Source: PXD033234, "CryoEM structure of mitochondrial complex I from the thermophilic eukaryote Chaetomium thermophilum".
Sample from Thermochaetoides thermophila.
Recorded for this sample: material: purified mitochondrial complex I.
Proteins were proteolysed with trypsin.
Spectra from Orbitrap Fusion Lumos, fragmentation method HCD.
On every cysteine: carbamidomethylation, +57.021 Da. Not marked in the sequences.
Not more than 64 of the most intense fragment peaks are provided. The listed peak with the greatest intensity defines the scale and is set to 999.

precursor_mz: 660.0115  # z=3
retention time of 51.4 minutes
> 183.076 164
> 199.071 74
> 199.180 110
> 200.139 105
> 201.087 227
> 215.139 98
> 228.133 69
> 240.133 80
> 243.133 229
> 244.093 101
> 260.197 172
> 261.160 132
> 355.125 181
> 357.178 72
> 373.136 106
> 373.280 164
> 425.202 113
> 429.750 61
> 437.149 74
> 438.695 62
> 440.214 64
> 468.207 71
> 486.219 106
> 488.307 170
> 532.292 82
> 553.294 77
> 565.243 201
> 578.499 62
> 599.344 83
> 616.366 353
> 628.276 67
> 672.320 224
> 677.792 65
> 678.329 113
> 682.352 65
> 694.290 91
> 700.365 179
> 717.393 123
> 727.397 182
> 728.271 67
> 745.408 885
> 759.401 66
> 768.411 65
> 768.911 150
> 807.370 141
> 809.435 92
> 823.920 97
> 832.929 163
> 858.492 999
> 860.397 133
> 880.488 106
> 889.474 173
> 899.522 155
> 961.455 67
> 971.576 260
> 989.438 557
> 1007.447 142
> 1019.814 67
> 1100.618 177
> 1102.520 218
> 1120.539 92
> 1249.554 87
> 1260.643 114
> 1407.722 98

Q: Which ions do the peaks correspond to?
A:
* 260.197 = y2 +LK
* 373.280 = y3 +L
* 488.307 = y4 +D
* 616.366 = y5 +Q
* 745.408 = y6 +E
* 858.492 = y7 +L
* 429.750 = y7++
* 971.576 = y8 +L
* 1100.618 = y9 +E
* 1260.643 = y10 +C
* 1407.722 = y11 +F
* 768.411 = y12++ +K
* 832.929 = y13++ +E
* 889.474 = y14++ +L
* 201.087 = b2 +EA
* 1007.447 = b8
* 1120.539 = b9 +L
* 599.344 = y5-NH3
* 727.397 = y6-H2O
* 759.401 = y12-H2O++
* 823.920 = y13-H2O++
* 183.076 = b2-H2O
* 425.202 = b4-H2O
* 553.294 = b5-H2O
* 700.365 = b6-H2O
* 860.397 = b7-H2O
* 989.438 = b8-H2O
* 1102.520 = b9-H2O
* 215.139 = LE-CO internal
* 243.133 = LE internal
* 244.093 = QD internal
* 355.125 = EQD-H2O internal
* 357.178 = QDL internal
* 373.136 = EQD internal
* 437.149 = FCE internal
* 486.219 = LEQD internal
* 565.243 = EKFC internal

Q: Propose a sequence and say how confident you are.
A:
* EALEKFCELLEQDLLK - 99%

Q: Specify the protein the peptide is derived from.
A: Putative exocyst complex component sec10 protein (CTHT_0059750, G0SEU6, Chaetomium thermophilum), residues 243 to 258.

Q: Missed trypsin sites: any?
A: Yes: after K5 (1 in all).

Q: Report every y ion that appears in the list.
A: y2, y3, y4, y5, y6, y7, y8, y9, y10, y11, y12, y13 and y14.

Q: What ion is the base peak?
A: Assignment for m/z 858.492: y7, i.e. the last 7 residues (LEQDLLK), charge 1+.